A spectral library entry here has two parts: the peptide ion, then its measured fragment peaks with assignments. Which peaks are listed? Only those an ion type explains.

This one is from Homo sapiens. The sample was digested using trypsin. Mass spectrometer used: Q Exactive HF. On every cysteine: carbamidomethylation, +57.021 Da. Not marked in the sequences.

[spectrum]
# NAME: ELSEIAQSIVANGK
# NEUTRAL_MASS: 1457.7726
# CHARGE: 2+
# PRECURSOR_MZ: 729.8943
Mass	RelativeIntensity	Ion
102.055	23	a1
129.103	7	y1-H2O
189.087	5	internal SE-CO
199.072	39	internal SE-H2O
200.102	6	internal AQ
204.134	24	y2
215.139	100	a2
217.081	72	internal SE
225.123	33	b2-H2O
243.134	42	b2
287.137	7	internal AQS
301.151	10	y3-NH3
312.155	47	b3-H2O
318.178	37	y3
330.166	46	b3
372.187	8	y4-NH3
389.215	71	y4
441.200	46	b4-H2O
459.207	24	b4
488.283	52	y5
554.279	10	b5-H2O
601.370	10	y6
688.397	42	y7
798.448	6	y8-H2O
799.426	12	y8-NH3
816.454	27	y8
840.406	6	b8-H2O
870.466	7	y9-NH3
887.496	90	y9
1216.645	25	y12
Confidence in the match: 0.99

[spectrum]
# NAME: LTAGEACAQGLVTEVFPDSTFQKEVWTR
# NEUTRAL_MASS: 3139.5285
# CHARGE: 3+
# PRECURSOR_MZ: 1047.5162
Mass	RelativeIntensity	Ion
120.081	14	immonium F
175.118	12	y1
187.071	6	internal GE
187.144	17	a2
197.127	30	b2-H2O
212.103	5	internal TAG-H2O
213.087	5	internal PD
215.139	13	b2
230.112	5	internal TAG
231.096	15	internal TE
232.074	13	internal AC
258.108	24	internal AGE
268.164	12	b3-H2O
276.167	10	y2
299.169	5	internal QGL
312.154	5	internal VTE-H2O
329.144	5	internal AGEA
330.164	16	internal VTE
359.156	10	internal TAGE
360.134	10	internal CAQ
454.226	6	b5-H2O
462.248	18	y3
525.264	5	b6-H2O
561.311	17	y4
641.335	11	y10++
690.352	18	y5
747.371	65	y12++
818.441	12	y6
820.904	40	y13++
870.435	5	y14++
934.963	5	y15++
946.499	11	y7
959.418	13	b10
985.479	20	y16++
1035.003	14	y17++
1054.488	5	b11-H2O
1093.562	11	y8
1120.070	25	y19++
1184.091	6	y20++
1194.602	5	y9
1219.594	13	y21++
1281.652	23	y10
1299.625	12	y22++
1335.145	13	y23++
1396.664	5	y11
1463.676	5	y26++
1493.736	100	y12
1640.801	38	y13
1739.858	13	y14
1868.895	6	y15
1969.921	12	y16
Confidence in the match: 0.99

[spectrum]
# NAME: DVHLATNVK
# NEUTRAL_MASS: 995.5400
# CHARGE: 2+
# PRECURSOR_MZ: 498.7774
Mass	RelativeIntensity	Ion
110.072	100	immonium H
129.103	34	y1-H2O
130.087	25	y1-NH3
147.113	35	y1
187.108	41	a2
216.098	7	internal TN
223.155	15	internal HL-CO
237.134	9	internal VH
246.181	11	y2
251.150	22	internal HL
269.125	3	internal ATN-H2O
287.135	8	internal ATN
334.151	21	b3-H2O
352.161	58	b3
360.221	3	y3
386.202	4	internal ATNV
391.729	73	y7++
400.217	3	internal LATN
461.272	14	y4
465.247	16	b4
514.298	4	y5-H2O
532.309	40	y5
536.281	15	b5
619.321	9	b6-H2O
637.329	4	b6
645.393	42	y6
733.363	3	b7-H2O
751.370	8	b7
782.458	14	y7
Confidence in the match: 0.99